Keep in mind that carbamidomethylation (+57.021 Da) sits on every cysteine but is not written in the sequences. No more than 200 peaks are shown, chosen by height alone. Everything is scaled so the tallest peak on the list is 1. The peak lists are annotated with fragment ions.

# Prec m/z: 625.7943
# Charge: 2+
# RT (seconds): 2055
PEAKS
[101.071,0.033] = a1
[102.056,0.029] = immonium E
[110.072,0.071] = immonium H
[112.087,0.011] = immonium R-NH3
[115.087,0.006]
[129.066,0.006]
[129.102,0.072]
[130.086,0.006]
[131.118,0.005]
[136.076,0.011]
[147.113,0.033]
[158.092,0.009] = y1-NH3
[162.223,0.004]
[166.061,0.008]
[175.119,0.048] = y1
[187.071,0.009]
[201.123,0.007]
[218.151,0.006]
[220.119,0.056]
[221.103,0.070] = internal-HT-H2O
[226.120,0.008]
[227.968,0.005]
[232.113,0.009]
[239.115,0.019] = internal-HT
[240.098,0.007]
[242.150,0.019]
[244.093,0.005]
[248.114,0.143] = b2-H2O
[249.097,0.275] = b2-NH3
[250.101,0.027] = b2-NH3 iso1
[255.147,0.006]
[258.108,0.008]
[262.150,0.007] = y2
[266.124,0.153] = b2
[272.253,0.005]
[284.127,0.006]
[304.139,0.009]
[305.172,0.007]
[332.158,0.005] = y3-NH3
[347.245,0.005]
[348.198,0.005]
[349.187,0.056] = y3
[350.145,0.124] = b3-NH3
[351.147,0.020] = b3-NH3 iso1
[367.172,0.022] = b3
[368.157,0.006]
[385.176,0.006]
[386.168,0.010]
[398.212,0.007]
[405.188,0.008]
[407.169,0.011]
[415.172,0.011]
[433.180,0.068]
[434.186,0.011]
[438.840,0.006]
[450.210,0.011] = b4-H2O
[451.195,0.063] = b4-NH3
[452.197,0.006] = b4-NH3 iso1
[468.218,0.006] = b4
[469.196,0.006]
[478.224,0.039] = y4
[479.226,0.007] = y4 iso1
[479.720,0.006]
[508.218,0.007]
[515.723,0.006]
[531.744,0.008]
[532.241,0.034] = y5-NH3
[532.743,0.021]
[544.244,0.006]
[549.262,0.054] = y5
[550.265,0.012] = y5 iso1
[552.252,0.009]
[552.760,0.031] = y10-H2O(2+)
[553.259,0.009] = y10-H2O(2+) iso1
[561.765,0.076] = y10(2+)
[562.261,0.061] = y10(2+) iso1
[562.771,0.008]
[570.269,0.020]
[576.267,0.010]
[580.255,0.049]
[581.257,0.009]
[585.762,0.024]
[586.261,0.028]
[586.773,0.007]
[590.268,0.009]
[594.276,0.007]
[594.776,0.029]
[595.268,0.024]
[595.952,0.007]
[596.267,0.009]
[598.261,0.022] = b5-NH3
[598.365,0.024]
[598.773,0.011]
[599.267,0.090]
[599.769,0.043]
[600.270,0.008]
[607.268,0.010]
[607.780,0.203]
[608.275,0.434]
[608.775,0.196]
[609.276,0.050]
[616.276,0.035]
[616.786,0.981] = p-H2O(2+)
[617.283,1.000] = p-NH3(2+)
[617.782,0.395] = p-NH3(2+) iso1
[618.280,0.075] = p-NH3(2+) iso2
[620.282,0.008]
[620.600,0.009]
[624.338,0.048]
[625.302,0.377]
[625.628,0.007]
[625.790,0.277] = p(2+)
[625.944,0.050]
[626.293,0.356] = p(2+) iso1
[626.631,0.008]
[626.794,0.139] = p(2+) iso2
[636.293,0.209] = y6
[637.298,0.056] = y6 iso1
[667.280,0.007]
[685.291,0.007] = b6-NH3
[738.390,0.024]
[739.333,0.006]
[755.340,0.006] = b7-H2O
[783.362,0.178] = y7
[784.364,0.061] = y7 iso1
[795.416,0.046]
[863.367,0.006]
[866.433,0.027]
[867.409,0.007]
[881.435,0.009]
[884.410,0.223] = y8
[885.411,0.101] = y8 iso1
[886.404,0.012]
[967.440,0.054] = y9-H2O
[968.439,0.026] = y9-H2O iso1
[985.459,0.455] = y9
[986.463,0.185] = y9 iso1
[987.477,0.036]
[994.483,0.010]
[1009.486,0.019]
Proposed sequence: QHTTFSAESSR (very strong)
Modified residues: none; Monoisotopic mass: 1249.5687 Da; Backbone bonds with an ion: 10 of 10; Organism: Homo sapiens; Neutral mass: 1249.574 Da; Order taken from the database: none

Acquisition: This one is from Homo sapiens. The sample: material: glioblastoma cell line cells. Fragmentation was carried out by HCD.